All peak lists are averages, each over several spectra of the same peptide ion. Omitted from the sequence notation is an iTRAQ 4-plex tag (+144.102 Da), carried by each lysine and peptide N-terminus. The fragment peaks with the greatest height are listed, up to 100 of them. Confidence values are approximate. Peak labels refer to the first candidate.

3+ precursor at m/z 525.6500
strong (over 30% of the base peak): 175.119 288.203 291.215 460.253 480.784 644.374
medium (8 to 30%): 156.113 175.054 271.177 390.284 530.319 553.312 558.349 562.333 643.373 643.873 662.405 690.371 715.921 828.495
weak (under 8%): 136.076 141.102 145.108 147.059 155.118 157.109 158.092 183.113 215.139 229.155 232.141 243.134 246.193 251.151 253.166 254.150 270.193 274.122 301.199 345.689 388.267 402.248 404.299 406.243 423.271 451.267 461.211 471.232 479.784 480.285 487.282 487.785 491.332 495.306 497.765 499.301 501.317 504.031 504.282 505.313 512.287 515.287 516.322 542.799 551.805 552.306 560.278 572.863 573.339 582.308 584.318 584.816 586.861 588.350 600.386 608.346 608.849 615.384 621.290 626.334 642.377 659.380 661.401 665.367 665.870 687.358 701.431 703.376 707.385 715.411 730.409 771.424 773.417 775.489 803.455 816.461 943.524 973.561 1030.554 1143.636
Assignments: y1 +R 175.119, y2 +I 288.203, y5 +VID 615.384, y6 +D 730.409, y8(2+) +IK 558.349, y10(2+) +SD 659.380, b3 +ISD 460.253, b4 +I 573.339, b5(2+) +K 423.271, b6(2+) +D 480.784, b7(2+) +V 530.319, b8(2+) +I 586.861, b9(2+) +D 644.374, y1-H2O 157.109, y1-NH3 158.092, y2-H2O 270.193, y2-NH3 271.177, DIK internal 501.317, SDIK internal 588.350, IKDV internal 600.386, tag ion 145.108
Likeliest peptide: ISDIKDVIDIR
Match probability: 0.99
Molecular formula: C64[13C]6H123N17[15N]2O21
Share of listed intensity explained: 51%
Bonds covered: 9 of 10

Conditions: The sample derives from Plasmodium falciparum. Fragmentation technique: HCD.